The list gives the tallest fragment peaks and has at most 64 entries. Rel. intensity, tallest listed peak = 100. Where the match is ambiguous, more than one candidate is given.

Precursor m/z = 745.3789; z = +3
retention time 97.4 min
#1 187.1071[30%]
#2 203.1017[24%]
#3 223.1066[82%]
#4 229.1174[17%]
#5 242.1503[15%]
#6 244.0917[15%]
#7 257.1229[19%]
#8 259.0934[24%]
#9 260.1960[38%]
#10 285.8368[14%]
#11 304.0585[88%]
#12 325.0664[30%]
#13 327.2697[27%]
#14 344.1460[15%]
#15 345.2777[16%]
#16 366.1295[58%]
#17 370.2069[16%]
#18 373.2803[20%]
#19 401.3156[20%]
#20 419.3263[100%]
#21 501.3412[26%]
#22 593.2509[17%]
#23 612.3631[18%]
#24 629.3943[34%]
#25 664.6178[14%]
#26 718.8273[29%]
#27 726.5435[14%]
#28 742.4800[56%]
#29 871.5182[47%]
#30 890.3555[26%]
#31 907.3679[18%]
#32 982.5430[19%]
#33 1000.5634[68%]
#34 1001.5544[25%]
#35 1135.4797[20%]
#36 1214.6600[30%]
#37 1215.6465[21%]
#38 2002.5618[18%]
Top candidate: SYDLNADGAIDVEELQQIIK
Conf.: 0.99
Other possibilities: none close
Elemental formula: C97H156N24O36 | Precursor mass error: +1.5 ppm | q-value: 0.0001 | Stretches of unproven order: S1-D3, L4-N5, A6-A9, I19-K20
Fragment assignments:
m/z 223.11: a2
m/z 229.12: int(DL)
m/z 242.15: int(LQ)
m/z 244.09: int(ADG)
m/z 257.12: int(QQ)
m/z 259.09: int(EE)
m/z 260.20: y2
m/z 344.15: int(DVE)
m/z 366.13: b3
m/z 370.21: int(LQQ)
m/z 373.28: y3
m/z 501.34: y4
m/z 593.25: b5
m/z 612.36: y5-NH3
m/z 629.39: y5
m/z 742.48: y6
m/z 871.52: y7
m/z 890.36: b9-NH3
m/z 907.37: b9
m/z 982.54: y8-H2O
m/z 1000.56: y8
m/z 1135.48: b11
m/z 1214.66: y10

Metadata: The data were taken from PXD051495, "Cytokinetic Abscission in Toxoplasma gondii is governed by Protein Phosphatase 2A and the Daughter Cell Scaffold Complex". The sample analysed here came from Toxoplasma gondii. The protease used was trypsin. Data acquired on Q Exactive HF.